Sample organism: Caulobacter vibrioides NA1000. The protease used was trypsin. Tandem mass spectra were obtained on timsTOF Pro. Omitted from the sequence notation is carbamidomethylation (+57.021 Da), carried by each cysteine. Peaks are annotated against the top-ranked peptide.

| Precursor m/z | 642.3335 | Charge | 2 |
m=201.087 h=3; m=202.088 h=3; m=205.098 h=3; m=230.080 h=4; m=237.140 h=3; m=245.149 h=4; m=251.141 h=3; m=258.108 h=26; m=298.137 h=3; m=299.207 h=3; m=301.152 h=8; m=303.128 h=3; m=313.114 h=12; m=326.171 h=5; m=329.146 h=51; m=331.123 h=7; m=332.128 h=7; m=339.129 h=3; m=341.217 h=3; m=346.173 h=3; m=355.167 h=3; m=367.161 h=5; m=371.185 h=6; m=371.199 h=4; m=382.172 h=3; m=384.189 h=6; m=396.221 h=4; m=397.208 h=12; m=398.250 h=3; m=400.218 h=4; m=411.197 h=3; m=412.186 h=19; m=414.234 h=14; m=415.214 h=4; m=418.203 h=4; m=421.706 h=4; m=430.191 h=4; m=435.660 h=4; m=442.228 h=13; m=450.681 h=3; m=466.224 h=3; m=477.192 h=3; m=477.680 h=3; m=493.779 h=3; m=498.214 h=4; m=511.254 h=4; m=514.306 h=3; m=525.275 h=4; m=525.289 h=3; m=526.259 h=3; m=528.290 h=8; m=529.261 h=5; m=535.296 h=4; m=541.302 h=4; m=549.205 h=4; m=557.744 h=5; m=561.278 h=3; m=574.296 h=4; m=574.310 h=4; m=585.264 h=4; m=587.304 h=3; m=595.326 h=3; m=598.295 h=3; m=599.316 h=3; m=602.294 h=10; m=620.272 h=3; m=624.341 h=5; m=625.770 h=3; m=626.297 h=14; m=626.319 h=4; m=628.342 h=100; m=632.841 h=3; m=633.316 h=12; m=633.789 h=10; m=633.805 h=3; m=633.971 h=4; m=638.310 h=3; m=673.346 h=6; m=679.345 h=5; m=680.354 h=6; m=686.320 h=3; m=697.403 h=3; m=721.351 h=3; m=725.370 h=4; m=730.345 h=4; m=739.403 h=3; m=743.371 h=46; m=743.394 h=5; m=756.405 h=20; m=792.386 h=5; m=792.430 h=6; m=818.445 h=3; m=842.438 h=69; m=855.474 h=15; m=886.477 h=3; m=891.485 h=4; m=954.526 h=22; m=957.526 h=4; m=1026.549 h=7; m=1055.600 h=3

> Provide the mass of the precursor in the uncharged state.
It comes to 1282.652 Da, via (m/z − 1.00728) × 2.

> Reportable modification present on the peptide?
Nope.

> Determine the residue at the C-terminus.
The residue is arginine (R).

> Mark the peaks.
418.203 y(3) +QDR | 628.342 y(5) +PL | 743.371 y(6) +D | 842.438 y(7) +V | 1026.549 y(9) +AI | 258.108 b(3) +AGE | 329.146 b(4) +A | 442.228 b(5) +I | 541.302 b(6) +V | 725.370 y(6)-H2O | 598.295 y(11)-NH3++ | 638.310 b(7)-H2O | 301.152 a(4) | 414.234 a(5) | 633.316 precursor-H2O++ | 201.087 internal EA | 326.171 internal DPL

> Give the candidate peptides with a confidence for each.
AGEAIVDPLQDR
Certainty: very high